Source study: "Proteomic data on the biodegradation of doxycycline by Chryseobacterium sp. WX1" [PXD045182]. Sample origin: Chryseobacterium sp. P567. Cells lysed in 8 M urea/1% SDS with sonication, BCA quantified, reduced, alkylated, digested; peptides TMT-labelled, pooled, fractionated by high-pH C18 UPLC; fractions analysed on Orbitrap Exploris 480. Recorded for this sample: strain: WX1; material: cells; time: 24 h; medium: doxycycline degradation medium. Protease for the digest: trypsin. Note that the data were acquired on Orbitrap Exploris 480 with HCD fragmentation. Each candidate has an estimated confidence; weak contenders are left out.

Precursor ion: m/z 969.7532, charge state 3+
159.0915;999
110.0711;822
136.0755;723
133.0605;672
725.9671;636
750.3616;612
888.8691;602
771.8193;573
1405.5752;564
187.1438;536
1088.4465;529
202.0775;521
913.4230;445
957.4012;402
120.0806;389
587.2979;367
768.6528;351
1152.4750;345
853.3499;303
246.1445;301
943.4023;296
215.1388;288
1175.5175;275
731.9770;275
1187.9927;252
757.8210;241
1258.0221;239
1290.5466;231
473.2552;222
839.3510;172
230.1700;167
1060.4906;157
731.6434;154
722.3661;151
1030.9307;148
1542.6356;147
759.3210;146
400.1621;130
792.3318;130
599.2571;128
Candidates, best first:
* (+229.16)-NENYYFDDDHYAHFDQAWTLN | 0.99
Mods: a TMT 6/10/11-plex tag on the N-terminus
Chemical formula: C130[13C]4H172N31[15N]O42
Precursor error: -1.2 ppm
Explained intensity: 78%
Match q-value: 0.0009
Observed mass: 2906.238 Da
Termini: one end was not made by the enzyme
Residues the ladder does not order: N1-E2, W18-T19
Explained peaks: [(133.0605, "y1 +N"), (246.1445, "y2 +L"), (473.2552, "b2 +(+229.16)-NE"), (587.2979, "b3 +N"), (750.3616, "b4 +Y"), (913.4230, "b5 +Y"), (1060.4906, "b6 +F"), (1175.5175, "b7 +D"), (1290.5466, "b8 +D"), (1405.5752, "b9 +D"), (1542.6356, "b10 +H"), (771.8193, "b10(2+)"), (853.3499, "b11(2+) +Y"), (888.8691, "b12(2+) +A"), (957.4012, "b13(2+) +H"), (1030.9307, "b14(2+) +F"), (1088.4465, "b15(2+) +D"), (1152.4750, "b16(2+) +Q"), (1187.9927, "b17(2+) +A"), (722.3661, "a4"), (187.1438, "internal TL-CO"), (215.1388, "internal TL"), (400.1621, "internal HFD"), (110.0711, "imm. H"), (120.0806, "imm. F"), (136.0755, "imm. Y"), (159.0915, "imm. W"), (230.1700, "tag ion")]